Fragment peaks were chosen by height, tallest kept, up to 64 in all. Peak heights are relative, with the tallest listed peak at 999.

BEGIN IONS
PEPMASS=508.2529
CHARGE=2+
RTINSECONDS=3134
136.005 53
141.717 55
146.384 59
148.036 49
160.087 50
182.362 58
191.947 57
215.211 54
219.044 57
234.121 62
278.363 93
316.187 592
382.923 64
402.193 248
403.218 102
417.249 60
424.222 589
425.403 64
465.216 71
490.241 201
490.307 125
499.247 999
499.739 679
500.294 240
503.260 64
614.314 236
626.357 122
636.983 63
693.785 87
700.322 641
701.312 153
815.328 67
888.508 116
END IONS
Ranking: {"RMNPNSPSI": 0.95}
Modifications: none
Elemental formula: C41H70N14O14S
Calculated monoisotopic mass: 1014.4917 Da
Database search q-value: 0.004
Protein: Enhancer of rudimentary homolog (ERH, P84090)
Position in protein: 42-50
Protein's organism: Homo sapiens
Order taken from the database: R1-N3, P7-I9
Fragment ions: y3 316.187; b3 402.193; y4 403.218; b4 499.247; p-NH3 2+ 499.739; y6 614.314; b6 700.322

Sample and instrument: Sampled organism(s): Homo sapiens. Experimental condition: material: peripheral blood mononuclear cells; clinical group: acute myeloid leukemia; extract: HLA-bound peptides (immunoprecipitation). Peptides analyzed as is, no protease digest. The peptide ions were fragmented by CID.